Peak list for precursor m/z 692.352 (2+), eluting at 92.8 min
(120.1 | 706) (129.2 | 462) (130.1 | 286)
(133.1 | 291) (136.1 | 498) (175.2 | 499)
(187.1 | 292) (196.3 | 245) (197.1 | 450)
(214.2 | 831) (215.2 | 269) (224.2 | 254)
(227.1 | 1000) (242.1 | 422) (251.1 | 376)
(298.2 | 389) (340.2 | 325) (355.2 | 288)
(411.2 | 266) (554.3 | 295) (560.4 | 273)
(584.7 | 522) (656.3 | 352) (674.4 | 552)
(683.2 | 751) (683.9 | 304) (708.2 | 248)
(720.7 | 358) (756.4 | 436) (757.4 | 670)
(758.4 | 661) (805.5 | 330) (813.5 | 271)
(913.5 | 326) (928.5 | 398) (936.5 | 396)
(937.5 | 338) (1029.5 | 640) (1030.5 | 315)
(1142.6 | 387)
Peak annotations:
y2 +HA	227.1
y3 +L	340.2
y7	813.5
y8 +D	928.5
y9 +T	1029.5
y10 +L	1142.6
b2 +QL	242.1
b3 +L	355.2
b2-18	224.2
b5-17	554.3
a2	214.2
precursor-18^2	683.2
y9 iso1	1030.5
ID: QLLTDNMDILHA
Conf.: 99%
Mods: none | Matched intensity: 36% | Bond coverage: 6 of 11 | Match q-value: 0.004 | Precursor neutral mass: 1382.689 Da | Peptide ends: one end was not made by the enzyme

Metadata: Proteolytic enzyme: trypsin. Spectra from Orbitrap Fusion, fragmentation method HCD. MS2 resolution: low (0.5 m/z tolerance).